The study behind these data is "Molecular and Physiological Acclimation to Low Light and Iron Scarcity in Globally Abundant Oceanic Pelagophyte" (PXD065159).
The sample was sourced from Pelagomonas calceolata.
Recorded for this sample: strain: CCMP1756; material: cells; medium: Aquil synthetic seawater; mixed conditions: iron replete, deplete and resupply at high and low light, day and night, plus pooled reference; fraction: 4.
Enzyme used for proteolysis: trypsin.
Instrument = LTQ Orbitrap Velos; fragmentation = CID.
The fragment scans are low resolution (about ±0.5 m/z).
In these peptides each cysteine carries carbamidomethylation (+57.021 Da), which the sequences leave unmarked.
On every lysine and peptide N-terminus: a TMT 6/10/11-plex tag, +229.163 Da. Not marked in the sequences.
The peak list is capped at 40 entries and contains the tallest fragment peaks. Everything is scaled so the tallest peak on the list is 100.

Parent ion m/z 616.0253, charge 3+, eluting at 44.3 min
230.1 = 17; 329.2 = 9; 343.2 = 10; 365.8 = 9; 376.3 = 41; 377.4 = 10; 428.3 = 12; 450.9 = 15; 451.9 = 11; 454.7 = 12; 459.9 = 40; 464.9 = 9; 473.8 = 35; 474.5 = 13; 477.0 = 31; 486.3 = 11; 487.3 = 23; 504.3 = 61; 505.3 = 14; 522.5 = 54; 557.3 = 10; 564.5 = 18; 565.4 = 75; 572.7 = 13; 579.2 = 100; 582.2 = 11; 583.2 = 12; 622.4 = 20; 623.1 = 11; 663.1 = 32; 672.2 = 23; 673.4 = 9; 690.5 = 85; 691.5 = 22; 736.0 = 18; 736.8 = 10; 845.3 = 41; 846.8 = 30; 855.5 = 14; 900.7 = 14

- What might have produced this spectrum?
  LRGETCPLSVQK (confidence 0.99)

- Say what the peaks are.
  579.2,b8++
690.5,y4
504.3,y2
522.5,b7++
376.3,y1
473.8,b6++
663.1,b10-H2O++
672.2,b10++
487.3,y2-NH3
691.5,y4 isotope
622.4,b9++
736.0,b11++
450.9,y6++
505.3,y2 isotope
900.7,y6
486.3,y2-H2O
377.4,y1 isotope
343.2,b1
464.9,b6-H2O++